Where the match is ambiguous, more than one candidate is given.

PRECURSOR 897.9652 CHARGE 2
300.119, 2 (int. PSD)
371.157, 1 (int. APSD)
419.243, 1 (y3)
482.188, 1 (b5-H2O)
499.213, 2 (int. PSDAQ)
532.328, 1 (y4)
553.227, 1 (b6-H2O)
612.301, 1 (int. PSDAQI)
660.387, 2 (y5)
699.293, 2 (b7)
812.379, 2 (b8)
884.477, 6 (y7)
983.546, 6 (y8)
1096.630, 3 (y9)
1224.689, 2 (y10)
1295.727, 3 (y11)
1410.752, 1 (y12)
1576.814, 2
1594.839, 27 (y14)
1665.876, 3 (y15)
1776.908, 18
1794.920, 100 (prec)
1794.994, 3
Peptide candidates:
- EAPSDAQIVSHQLMLR (secure, 99%)
Mods: none; Monoisotopic mass: 1793.9094 Da; Error: +3.6 ppm; Intensity explained: 88%; Protein: Proline--tRNA ligase (proS, B8GWT1); Species: Caulobacter vibrioides; Neutral mass: 1793.916 Da

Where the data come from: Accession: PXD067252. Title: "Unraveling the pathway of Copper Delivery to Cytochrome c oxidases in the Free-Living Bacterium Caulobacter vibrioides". This one is from Caulobacter vibrioides NA1000. Experimental condition: strain: NA1000; material: whole cells. The proteins were cleaved with trypsin. Instrument used: timsTOF Pro.